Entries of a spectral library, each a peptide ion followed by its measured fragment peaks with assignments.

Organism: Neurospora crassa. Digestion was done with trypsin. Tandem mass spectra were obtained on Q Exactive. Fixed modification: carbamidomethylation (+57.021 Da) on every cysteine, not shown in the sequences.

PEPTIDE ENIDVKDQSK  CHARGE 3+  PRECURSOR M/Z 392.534
101.072 4 Imm-Q
102.056 16 a1
110.072 48
112.087 4
115.087 5
116.071 6
119.050 4
120.081 6
129.103 100 y1-H2O
130.087 14 y1-NH3
136.076 48
139.051 4
141.103 4
143.118 7
147.113 19 y1
149.024 7
175.120 17
181.062 11
183.114 8
183.150 5
187.109 16
187.145 7
195.089 4
200.103 8
200.140 5
202.087 4
209.057 7
216.135 5 y2-H2O
226.083 10 b2-H2O
226.120 4
226.155 21
229.119 4
234.145 9 y2
235.145 8
240.135 8
244.094 4 b2
244.166 11
247.108 20
251.151 6
272.172 5
294.146 20
294.654 8 y5-NH3^2+
301.491 4
303.168 4 y5^2+
311.175 4
344.196 7 y3-H2O
345.179 7 y3-NH3
352.702 14 y6^2+
356.691 5
362.204 7 y3
372.261 13
383.205 5
406.258 4
410.215 9 y7^2+
445.230 3
446.273 6
459.221 4 y4-H2O
477.233 22 y4
493.288 4
497.319 4
575.315 5
587.390 4
605.328 24 y5
700.471 5
Match confidence: 0.99

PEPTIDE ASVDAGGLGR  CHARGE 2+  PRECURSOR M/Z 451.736
101.072 18
102.056 16
110.072 97
112.087 16 Imm-R-NH3
113.071 12
115.087 32
116.071 15
120.081 33
129.103 99
130.087 54
131.082 22 a2
136.076 28
141.066 13 b2-H2O
147.113 65
152.071 12
157.134 21
158.093 21 y1-NH3
159.077 35 b2
159.092 12
159.113 32
169.061 15
169.097 15
172.108 15
175.119 86 y1
187.109 17
187.145 25
195.088 13
201.088 14
215.103 12
218.151 15
225.099 24
230.151 17 a3
240.134 16 b3-H2O
244.094 16 int(DAG)
248.161 75
267.109 11
274.188 22
276.169 14
284.088 12
301.115 40 int(DAGG)
361.246 21
389.254 24
402.245 11 y4
411.162 20
412.147 23
442.747 17
459.268 64 y5
474.328 12
488.319 26
496.254 19
500.282 11
501.270 12
524.247 38
530.306 100 y6
531.301 25
552.277 12
585.367 14
599.348 11
601.328 17
617.359 13
645.334 99 y7
688.396 12
694.279 12
744.404 17 y8
Match confidence: 0.99

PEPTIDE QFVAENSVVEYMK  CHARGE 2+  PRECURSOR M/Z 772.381
101.072 28 a1
102.056 20 Imm-E
104.053 16 Imm-M
110.072 86
120.081 48 Imm-F
129.066 21
129.103 91 y1-H2O
130.066 8
130.087 40 y1-NH3
136.076 100 Imm-Y
143.118 24
147.113 64 y1
157.098 12
159.093 23
169.097 12
171.113 15
173.093 7
175.120 22
183.150 17
184.074 12
185.093 11
197.129 15
199.108 19
199.181 33
201.087 12
201.124 11
215.140 34
225.124 17
227.103 16
227.176 23
230.077 39
230.131 26
231.113 38
242.150 11
244.166 20
245.077 7
248.139 31 a2
251.151 16
254.151 15
258.125 17 b2-H2O
276.135 19 b2
278.154 20 y2
283.144 24
298.141 14
301.129 7
315.205 13
325.188 13
343.162 7
358.176 24 b3-NH3
369.178 7
375.205 8 b3
426.199 17
441.217 18 y3
450.250 7
570.260 18 y4
657.356 15
669.331 21 y5
712.353 7
763.357 7
768.394 7 y6
876.437 13
883.461 28
969.462 13
976.510 24
Match confidence: 0.99

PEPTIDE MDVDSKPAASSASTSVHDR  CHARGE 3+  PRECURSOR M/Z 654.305
101.072 9
104.053 13 Imm-M
110.072 25 Imm-H
126.092 4
129.066 2
129.103 35
130.087 3
136.062 100
136.076 9
141.103 4
147.113 10
159.113 3
169.097 8
174.058 3
175.120 18 y1
183.113 2
185.165 3
187.108 3
197.130 2
201.069 4
213.016 2
216.134 3
219.080 4 a2
240.134 7 int(PAA)
244.167 2
247.076 15 b2
249.160 9
250.119 4
266.162 4
284.173 3
289.709 2
307.033 4
311.136 19
311.166 3
327.164 2
330.061 2
330.129 2 int(DVD)
397.698 2
427.206 3 y3
440.236 2
473.271 3
526.275 2 y4
568.287 4
613.306 8 y5
627.361 3
643.329 3
648.365 3
678.428 4
714.359 7 y6
739.379 3
794.392 14
795.392 23
801.385 13 y7
819.406 3
852.409 4
872.416 3 y8
896.430 5
900.463 2
959.441 3 y9
1029.472 3 y10-NH3
1046.493 4 y10
1066.507 3
1197.194 2
1285.592 12 y13
Match confidence: 0.99

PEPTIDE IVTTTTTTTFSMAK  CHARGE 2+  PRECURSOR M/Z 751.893
101.071 2
110.072 5
120.082 12 Imm-F
129.103 19 y1-H2O
130.087 18 y1-NH3
136.076 5
147.113 15 y1
157.098 8
159.077 3
175.107 12 int(TT-CO)
175.120 6
183.113 3
185.093 27 int(TT-H2O)
185.166 100 a2
187.145 2
200.140 2 y2-H2O
201.123 8 y2-NH3
203.104 15 int(TT)
213.160 44 b2
214.119 2
215.140 3
218.151 14 y2
232.141 5
240.134 3
242.114 3
266.150 2
268.130 9
286.141 12
296.198 7 b3-H2O
302.100 2
314.208 9 b3
336.157 2 int(TFS)
349.192 8 y3
351.167 2
369.178 8
387.188 10
397.249 4 b4-H2O
436.223 19 y4
452.216 5
488.237 5
508.242 2
520.241 2
535.252 2
553.263 3
560.277 5
583.291 10 y5
684.340 10 y6
722.320 2
760.394 2
785.387 13 y7
819.396 5
847.430 2
886.435 15 y8
888.406 2
906.400 2
934.456 8
935.445 2
987.483 15 y9
988.472 7
1033.496 2
1088.533 13 y10
1189.556 6
1190.585 2
1290.618 8 y12
Match confidence: 0.99